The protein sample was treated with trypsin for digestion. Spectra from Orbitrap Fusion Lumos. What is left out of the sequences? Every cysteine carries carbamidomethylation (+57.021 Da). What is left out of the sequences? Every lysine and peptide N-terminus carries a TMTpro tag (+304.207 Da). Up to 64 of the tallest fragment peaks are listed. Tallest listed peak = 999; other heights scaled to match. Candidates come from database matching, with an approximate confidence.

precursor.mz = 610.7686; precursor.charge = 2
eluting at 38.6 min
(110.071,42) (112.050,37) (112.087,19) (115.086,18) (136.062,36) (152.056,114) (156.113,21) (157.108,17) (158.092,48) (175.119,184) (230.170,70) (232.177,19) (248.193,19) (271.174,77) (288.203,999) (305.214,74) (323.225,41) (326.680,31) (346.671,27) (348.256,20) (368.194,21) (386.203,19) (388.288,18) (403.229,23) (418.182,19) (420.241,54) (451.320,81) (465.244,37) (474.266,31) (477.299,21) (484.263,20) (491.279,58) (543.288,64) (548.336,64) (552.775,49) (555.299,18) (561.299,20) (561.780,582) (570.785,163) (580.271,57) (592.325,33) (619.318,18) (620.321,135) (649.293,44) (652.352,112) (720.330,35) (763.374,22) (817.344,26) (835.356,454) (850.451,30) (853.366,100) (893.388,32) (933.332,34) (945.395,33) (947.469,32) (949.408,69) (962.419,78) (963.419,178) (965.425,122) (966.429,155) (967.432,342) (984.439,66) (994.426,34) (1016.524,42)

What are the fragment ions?
175.12: y1 +R
288.20: y2 +L
403.23: y3 +D
474.27: y4 +A
465.24: b1 +C
580.27: b2 +D
933.33: b5 +S[+79.9663]AD
157.11: y1-H2O
158.09: y1-NH3
271.17: y2-NH3
386.20: y3-NH3
543.29: y5-H3PO4
649.29: b3-H3PO4
720.33: b4-H3PO4
835.36: b5-H3PO4
561.78: parent-H3PO4 2+
112.09: immonium R-NH3
305.21: cleaved tag

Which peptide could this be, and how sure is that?
- CDS[+79.9663]ADLR (high)